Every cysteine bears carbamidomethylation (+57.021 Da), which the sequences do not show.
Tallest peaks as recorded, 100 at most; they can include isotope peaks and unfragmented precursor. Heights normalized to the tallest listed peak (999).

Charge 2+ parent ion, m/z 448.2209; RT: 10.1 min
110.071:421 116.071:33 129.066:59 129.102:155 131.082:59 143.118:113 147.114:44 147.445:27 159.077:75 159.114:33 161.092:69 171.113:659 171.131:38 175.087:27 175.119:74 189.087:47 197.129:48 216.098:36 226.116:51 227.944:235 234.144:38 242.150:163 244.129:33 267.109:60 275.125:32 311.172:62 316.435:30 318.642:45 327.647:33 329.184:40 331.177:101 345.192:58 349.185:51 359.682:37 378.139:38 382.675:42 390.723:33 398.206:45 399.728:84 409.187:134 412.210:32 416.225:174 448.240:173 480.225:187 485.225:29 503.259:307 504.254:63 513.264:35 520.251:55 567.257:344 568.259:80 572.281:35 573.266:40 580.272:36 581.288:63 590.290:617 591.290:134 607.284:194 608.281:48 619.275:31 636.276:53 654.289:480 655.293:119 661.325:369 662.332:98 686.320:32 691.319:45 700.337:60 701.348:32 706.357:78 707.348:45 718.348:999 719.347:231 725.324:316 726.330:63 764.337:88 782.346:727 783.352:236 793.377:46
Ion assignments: y8-CH4SO 718.35, y8 782.35, b2 171.11, y6-CH4SO 590.29, y6 654.29, y7-CH4SO 661.33, y5 567.26, y7 725.32, y5-CH4SO 503.26, y8 13C 783.35, y8-CH4SO 13C 719.35, y4 480.23, y4-CH4SO 416.23, b3 242.15, y3 409.19, y6-CH4SO 13C 591.29, y6 13C 655.29, a2 143.12, y7-CH4SO 13C 662.33, y8-H2O 764.34, y5 13C 568.26, AS internal 159.08, y1 175.12, y7 13C 726.33, b4-H2O 311.17, GA internal 129.07, AS-CO internal 131.08, y6-H2O 636.28, b5-H2O 398.21, y6-H2O^2+ 318.64, y8-H2O^2+ 382.68, b4 329.18, GAS internal 216.10, y6^2+ 327.65, y5-H2O^2+ 275.13
Best candidate: LGASSASM[Oxidation]R
Probability correct: 99%
Other possibilities: -
PTMs: oxidation on M8 | Formula: C34H62N12O14S | Calculated monoisotopic mass: 894.4229 Da | Mass error: +4.8 ppm | Matched intensity: 71% | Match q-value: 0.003 | Neutral mass: 894.427 Da

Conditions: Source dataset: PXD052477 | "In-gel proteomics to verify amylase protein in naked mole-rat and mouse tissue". The study's record names Mus musculus and Heterocephalus glaber. The sample: extract: in-gel tryptic digest. Cleaved with trypsin. The spectra come from Orbitrap Exploris 480, and fragmentation was by HCD.